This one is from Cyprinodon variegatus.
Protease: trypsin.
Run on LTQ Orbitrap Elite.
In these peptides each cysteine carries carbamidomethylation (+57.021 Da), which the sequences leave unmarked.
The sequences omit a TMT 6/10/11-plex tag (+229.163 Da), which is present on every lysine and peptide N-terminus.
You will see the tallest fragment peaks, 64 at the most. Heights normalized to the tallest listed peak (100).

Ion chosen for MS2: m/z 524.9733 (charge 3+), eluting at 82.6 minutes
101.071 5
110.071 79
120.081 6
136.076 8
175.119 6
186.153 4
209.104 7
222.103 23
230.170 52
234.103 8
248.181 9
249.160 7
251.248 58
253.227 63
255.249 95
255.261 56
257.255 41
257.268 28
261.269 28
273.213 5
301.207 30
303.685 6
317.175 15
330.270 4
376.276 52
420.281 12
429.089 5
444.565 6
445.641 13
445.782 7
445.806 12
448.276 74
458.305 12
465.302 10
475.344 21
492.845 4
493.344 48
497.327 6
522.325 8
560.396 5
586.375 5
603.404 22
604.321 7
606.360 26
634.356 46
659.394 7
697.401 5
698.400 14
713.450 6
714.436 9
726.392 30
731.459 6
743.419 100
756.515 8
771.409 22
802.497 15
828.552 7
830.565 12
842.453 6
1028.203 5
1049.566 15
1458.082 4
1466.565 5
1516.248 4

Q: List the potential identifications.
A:
1) AFWHAQQVK, probability 0.99

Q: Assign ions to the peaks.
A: immonium Q at 101.071, immonium H at 110.071, immonium F at 120.081, whole tag at 230.170, a1 at 273.213, b1 at 301.207, y1 at 376.276, a2 at 420.281, b2 at 448.276, y2 at 475.344, y3-NH3 at 586.375, y3 at 603.404, a3 at 606.360, b3 at 634.356, y4-H2O at 713.450, y4-NH3 at 714.436, y4 at 731.459, a4 at 743.419, b4 at 771.409, y5 at 802.497, b5 at 842.453